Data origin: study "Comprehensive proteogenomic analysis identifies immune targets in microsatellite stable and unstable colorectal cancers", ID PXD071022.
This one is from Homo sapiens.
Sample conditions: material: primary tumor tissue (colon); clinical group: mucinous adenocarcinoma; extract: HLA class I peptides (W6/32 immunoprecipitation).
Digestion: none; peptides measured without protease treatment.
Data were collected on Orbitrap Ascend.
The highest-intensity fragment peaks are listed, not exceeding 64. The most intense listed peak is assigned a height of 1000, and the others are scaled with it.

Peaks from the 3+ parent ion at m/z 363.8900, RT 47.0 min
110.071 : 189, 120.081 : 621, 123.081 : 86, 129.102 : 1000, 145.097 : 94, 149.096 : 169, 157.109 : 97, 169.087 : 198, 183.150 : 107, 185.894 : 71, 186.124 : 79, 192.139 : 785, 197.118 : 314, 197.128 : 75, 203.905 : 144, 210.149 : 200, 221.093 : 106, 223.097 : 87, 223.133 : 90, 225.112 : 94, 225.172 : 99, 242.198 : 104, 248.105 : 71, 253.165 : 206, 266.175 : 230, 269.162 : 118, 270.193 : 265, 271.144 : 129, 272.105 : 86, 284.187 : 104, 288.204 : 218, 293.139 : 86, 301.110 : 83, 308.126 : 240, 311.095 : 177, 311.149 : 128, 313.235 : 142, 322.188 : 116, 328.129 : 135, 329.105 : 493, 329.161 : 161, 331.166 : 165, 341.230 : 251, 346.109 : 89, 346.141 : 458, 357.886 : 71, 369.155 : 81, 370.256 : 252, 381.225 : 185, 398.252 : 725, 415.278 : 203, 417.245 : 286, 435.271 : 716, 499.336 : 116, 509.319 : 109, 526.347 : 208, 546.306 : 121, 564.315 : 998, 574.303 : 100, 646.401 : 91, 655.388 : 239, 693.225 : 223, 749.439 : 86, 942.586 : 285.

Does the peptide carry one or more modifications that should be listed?
No, there is none to report.

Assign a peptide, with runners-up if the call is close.
RLAGKELRF - very strong, 99%

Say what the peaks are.
322.188 y2 +RF, 435.271 y3 +L, 564.315 y4 +E, 749.439 y6 +GK, 270.193 b2 +RL, 341.230 b3 +A, 398.252 b4 +G, 526.347 b5 +K, 655.388 b6 +E, 546.306 y4-18, 253.165 b2-17, 381.225 b4-17, 509.319 b5-17, 242.198 a2, 313.235 a3, 370.256 a4, 357.886 p-18^3, 120.081 F immonium

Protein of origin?
LIX1-like protein (LIX1L, Q8IVB5), residues 306 to 314.